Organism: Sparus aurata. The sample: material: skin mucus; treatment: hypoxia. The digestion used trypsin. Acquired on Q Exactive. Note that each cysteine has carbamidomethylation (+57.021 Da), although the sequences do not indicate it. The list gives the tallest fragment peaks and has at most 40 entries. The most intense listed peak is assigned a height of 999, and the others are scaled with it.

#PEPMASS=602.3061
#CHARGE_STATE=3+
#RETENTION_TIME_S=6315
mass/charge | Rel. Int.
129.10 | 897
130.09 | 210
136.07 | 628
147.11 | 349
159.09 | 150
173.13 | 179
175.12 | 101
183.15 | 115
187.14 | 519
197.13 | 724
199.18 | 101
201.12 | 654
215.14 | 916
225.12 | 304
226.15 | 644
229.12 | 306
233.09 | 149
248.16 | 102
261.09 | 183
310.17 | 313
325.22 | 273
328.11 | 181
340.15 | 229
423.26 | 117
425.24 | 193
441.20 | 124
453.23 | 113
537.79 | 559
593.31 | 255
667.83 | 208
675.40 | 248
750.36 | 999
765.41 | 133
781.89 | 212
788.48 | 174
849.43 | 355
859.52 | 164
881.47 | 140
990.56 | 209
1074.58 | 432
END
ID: ELDIMEPKVPDDIYK (very strong, 99%)
PTMs: none
Calculated monoisotopic mass: 1803.8965 Da
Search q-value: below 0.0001
Organism: Sparus aurata
Measured neutral mass: 1803.896 Da
Residues whose order the peaks leave open: E1-L2, D3-I4, M5-E6, P7-K8, P10-D12
Peaks accounted for: y1-H2O at 129.10, y1-NH3 at 130.09, immonium Y at 136.07, y1 at 147.11, internal-VP at 197.13, internal-LD-CO at 201.12, a2 at 215.14, b2-H2O at 225.12, internal-PK at 226.15, internal-LD at 229.12, internal-ME-CO at 233.09, internal-ME at 261.09, y2 at 310.17, internal-PKV at 325.22, internal-PDD at 328.11, b3-H2O at 340.15, y3 at 423.26, internal-PDDI at 441.20, b4-H2O at 453.23, y9 2+ at 537.79, y10-H2O 2+ at 593.31, y11 2+ at 667.83, y6 at 750.36, y13 2+ at 781.89, y7 at 849.43, y9 at 1074.58